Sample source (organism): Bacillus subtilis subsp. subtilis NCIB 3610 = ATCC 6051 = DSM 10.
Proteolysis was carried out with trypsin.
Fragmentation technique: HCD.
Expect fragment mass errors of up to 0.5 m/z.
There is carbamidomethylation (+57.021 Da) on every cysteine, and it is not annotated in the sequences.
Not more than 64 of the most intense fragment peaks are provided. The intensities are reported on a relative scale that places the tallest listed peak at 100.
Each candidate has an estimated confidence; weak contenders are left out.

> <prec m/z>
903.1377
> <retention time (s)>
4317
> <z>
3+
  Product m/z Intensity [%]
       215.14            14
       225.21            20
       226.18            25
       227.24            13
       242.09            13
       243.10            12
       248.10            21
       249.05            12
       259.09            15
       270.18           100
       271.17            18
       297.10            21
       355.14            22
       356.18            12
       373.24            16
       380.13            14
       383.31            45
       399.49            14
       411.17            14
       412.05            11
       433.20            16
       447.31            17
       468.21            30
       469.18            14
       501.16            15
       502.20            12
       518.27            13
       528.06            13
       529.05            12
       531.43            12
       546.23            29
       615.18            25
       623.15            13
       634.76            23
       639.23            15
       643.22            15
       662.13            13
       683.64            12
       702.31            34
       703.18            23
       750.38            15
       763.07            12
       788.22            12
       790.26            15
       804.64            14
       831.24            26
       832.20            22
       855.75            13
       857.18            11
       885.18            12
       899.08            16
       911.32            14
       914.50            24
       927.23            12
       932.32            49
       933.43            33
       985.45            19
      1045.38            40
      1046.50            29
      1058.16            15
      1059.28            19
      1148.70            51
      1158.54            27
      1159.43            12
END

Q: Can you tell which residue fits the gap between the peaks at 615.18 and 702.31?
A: A gap of 87.13 fits serine (S), residue mass 87.03.

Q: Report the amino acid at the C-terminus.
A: K, lysine.

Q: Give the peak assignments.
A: 248.10: y2 +TK, 411.17: y3 +Y, 468.21: y4 +G, 615.18: y5 +F, 702.31: y6 +S, 831.24: y7 +E, 932.32: y8 +T, 1045.38: y9 +L, 1158.54: y10 +L, 899.08: y16(2+), 270.18: b3 +GVL, 383.31: b4 +L, 546.23: b5 +Y, 911.32: b8 +SYD, 1148.70: b21(2+), 242.09: a3, 933.43: y8 iso1, 1046.50: y9 iso1, 1159.43: y10 iso1

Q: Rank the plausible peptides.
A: GVLLYSYDPQATIQLLTESFGYTK - very strong

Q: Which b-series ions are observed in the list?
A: b3, b4, b5, b8 and b21.

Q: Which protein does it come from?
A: Putative ring-cleaving dioxygenase MhqE (mhqE, O34543), residues 153 to 176.